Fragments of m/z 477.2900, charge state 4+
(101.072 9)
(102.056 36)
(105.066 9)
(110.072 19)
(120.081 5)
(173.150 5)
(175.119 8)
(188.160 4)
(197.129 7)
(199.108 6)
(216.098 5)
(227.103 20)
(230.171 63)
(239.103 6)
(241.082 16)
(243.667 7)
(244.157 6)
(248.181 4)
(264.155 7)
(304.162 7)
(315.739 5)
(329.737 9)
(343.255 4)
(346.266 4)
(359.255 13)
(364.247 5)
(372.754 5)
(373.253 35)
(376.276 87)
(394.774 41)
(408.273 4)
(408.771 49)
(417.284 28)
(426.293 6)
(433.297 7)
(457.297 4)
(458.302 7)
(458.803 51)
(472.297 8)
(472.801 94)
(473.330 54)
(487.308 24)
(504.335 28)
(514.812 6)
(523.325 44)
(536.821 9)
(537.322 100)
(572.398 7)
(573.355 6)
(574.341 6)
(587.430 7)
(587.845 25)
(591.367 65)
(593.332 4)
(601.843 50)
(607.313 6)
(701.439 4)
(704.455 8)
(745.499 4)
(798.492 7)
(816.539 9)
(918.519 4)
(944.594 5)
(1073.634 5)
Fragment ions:
101.072	immonium Q
102.056	immonium E
216.098	int(SQ)
230.171	tag ion
244.157	y2-NH3^2
329.737	b2^2
364.247	b3-H2O^2
373.253	b3^2
376.276	y1
408.771	b4^2
472.801	b5^2
487.308	y2-NH3
504.335	y2
537.322	b6^2
573.355	y3-H2O
574.341	y3-NH3
587.430	b1
591.367	y3
593.332	b7-NH3^2
601.843	b7^2
704.455	y4
745.499	b3
816.539	b4
944.594	b5
1073.634	b6
Suggested sequence: [+229.1629]-K[+229.1629]ASAQEEISQK[+229.1629]
Match confidence: almost certain, 99%
Alternative assignments: none found
Mods: a TMT 6/10/11-plex tag on the N-terminus, a TMT 6/10/11-plex tag on K1 and a TMT 6/10/11-plex tag on K11; Precursor mass error: +8.9 ppm; Share of listed intensity explained: 60%; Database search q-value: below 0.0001; Neutral mass: 1905.131 Da; Stretches of unproven order: none

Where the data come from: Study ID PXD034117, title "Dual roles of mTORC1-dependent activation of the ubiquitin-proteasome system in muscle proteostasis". The sample derives from Mus musculus. Sample conditions: material: skeletal muscle. Protease: trypsin. Instrument | Q Exactive HF.